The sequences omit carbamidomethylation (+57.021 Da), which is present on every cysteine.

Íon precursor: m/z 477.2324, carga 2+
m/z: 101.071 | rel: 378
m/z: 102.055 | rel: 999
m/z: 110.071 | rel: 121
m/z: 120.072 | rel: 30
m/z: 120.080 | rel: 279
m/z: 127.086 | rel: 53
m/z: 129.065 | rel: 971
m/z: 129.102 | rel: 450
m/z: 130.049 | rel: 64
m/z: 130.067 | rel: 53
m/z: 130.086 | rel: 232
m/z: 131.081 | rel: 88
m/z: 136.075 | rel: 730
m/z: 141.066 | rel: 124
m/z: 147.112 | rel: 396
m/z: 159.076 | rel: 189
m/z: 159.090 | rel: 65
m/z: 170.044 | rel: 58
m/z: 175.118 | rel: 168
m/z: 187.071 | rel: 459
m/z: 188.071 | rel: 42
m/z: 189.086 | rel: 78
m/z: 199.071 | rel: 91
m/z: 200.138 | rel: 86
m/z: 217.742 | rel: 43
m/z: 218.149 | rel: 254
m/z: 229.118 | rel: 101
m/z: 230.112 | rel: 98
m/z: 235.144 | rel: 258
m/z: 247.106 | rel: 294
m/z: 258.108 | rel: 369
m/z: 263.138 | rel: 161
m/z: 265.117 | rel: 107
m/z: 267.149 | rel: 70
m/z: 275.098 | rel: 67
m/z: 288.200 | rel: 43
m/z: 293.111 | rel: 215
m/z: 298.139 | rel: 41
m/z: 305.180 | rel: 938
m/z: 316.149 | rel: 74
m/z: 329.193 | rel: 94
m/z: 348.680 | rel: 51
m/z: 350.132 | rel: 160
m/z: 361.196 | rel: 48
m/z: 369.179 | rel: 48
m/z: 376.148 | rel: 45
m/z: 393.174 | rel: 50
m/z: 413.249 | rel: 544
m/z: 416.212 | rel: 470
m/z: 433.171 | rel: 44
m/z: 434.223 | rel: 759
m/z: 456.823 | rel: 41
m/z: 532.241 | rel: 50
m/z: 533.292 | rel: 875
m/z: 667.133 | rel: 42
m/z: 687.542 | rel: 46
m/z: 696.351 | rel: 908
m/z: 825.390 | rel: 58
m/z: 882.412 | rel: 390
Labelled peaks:
147.112 → y1 +K
218.149 → y2 +A
305.180 → y3 +S
434.223 → y4 +E
533.292 → y5 +V
267.149 → y5 2+
696.351 → y6 +Y
348.680 → y6 2+
825.390 → y7 +E
882.412 → y8 +G
129.065 → b2 +AG
258.108 → b3 +E
129.102 → y1-H2O
130.086 → y1-NH3
200.138 → y2-H2O
416.212 → y4-H2O
101.071 → a2
230.112 → a3
131.081 → internal SA-CO
141.066 → internal SA-H2O
159.076 → internal SA
187.071 → internal GE
229.118 → internal VE
235.144 → internal YV-CO
263.138 → internal YV
265.117 → internal EY-CO
293.111 → internal EY
298.139 → internal VES-H2O
316.149 → internal VES
350.132 → internal GEY
102.055 → imm(E)
136.075 → imm(Y)
130.067 → b2 M+1
Possible peptides: {"AGEYVESAK": "99%"}
Modified residues: none; Formula: C41H64N10O16; Calculated monoisotopic mass: 952.4502 Da; Precursor mass error: +0.1 ppm; Bonds covered: 8 of 8; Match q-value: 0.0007; Protein: Lipid-binding protein (DASC09_025820, A0AAV5QL26); Protein positions: 72-80

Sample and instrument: This one is from Saccharomycopsis capsularis. The sample: strain: CBS 5064; material: cells; treatment: sporulation conditions; medium: YM agar; time: 24 days at 25 °C. Digestion: trypsin. Mass spectrometer used: Q Exactive. Fragment m/z values are singly charged equivalents where a charge could be assigned, and as recorded otherwise.